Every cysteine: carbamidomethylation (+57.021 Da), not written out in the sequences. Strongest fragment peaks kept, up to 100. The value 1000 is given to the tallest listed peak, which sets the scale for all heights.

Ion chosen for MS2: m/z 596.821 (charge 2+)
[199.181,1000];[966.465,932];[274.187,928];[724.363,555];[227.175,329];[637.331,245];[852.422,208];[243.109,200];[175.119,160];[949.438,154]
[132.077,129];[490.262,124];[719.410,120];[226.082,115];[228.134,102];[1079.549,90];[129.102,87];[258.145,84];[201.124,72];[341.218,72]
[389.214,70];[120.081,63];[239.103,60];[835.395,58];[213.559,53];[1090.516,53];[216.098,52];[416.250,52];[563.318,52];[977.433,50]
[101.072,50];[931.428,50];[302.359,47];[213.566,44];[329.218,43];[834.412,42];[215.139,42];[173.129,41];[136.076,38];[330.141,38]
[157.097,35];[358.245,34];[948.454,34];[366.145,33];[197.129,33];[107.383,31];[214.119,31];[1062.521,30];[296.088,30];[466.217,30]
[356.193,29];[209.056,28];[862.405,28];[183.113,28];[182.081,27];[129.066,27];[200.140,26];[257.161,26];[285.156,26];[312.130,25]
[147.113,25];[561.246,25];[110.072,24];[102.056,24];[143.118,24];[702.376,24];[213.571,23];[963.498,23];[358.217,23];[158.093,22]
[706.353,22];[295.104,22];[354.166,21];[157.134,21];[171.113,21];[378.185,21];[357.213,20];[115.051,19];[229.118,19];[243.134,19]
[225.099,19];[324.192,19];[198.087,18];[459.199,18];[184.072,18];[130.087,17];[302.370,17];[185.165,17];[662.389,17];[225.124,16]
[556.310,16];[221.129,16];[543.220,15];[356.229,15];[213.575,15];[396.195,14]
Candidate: IINQSFTDVR
Estimated confidence: 0.99
Formula: C52H85N15O17
Backbone bonds with an ion: 9 of 9
Protein match: VirK protein (C3928_04335, A0A0C9PG21)
Location: 51-60
Neutral mass: 1191.627 Da
Termini: one end was not made by the enzyme
Marked peaks:
- imm(Q), 101.072
- imm(F), 120.081
- y1-NH3, 158.093
- y1, 175.119
- QS-H2O internal, 198.087
- a2, 199.181
- IN-CO internal, 200.140
- QS internal, 216.098
- b2, 227.175
- IN internal, 228.134
- NQ internal, 243.109
- y2-NH3, 257.161
- y2, 274.187
- NQS-H2O internal, 312.130
- b3-NH3, 324.192
- NQS internal, 330.141
- b3, 341.218
- INQ internal, 356.193
- y3, 389.214
- y4, 490.262
- b5, 556.310
- y5, 637.331
- y6-H2O, 706.353
- y6, 724.363
- y7-H2O, 834.412
- y7-NH3, 835.395
- y7, 852.422
- y8-H2O, 948.454
- y8-NH3, 949.438
- y8, 966.465
- y9-NH3, 1062.521
- y9, 1079.549

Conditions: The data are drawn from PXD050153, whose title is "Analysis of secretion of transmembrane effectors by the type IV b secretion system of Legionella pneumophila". The sample was prepared from Legionella pneumophila. Digest: trypsin. Which instrument and fragmentation? Q Exactive and HCD.